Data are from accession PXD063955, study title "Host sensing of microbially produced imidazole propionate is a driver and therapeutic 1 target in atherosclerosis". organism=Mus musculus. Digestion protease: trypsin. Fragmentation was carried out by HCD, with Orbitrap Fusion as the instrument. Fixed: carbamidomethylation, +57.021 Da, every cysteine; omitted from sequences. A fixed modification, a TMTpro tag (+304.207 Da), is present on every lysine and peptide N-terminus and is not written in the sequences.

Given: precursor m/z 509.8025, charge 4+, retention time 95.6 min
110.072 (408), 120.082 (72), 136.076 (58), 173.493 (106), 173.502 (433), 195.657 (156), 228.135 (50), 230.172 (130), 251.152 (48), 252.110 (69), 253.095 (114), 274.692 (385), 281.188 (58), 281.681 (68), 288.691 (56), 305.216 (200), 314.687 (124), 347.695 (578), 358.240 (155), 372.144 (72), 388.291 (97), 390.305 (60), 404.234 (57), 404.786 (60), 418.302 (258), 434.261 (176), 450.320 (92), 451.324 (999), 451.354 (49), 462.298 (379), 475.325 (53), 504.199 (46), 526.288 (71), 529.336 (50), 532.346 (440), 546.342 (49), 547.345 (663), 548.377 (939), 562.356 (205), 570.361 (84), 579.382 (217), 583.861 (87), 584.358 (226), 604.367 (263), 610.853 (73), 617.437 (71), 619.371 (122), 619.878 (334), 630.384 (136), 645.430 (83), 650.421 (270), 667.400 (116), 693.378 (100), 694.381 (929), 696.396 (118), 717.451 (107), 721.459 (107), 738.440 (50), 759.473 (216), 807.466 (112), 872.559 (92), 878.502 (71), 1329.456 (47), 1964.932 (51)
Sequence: INLNLIHDHNPK
Confidence: firm
Modified residues: only the fixed ones | Calculated monoisotopic mass: 2035.1824 Da | Mass error: -0.7 ppm | Explained intensity: 38% | Source protein: Elongator complex protein 1 (Elp1, Q7TT37) | Species: Mus musculus | Measured neutral mass: 2035.181 Da | Residues the ladder does not order: H7-D8, H9-N10
Peak assignments:
| m/z | ion |
|---|---|
| 110.072 | imm. H |
| 274.692 | y2^2 |
| 305.216 | cleaved tag |
| 390.305 | a1 |
| 418.302 | b1 |
| 451.324 | y1 |
| 504.199 | internal HDHN |
| 526.288 | y6^2 |
| 532.346 | b2 |
| 548.377 | y2 |
| 610.853 | b8-17^2 |
| 617.437 | a3 |
| 619.371 | b8^2 |
| 645.430 | b3 |
| 696.396 | y9^2 |
| 759.473 | b4 |
| 872.559 | b5 |
Probable second peptide in the scan: EIM[Oxidation]IAAQK (3+), giving b2 547.345, y2 579.382, y3 650.421, b3 694.381, y4 721.459, b4 807.466, b5 878.502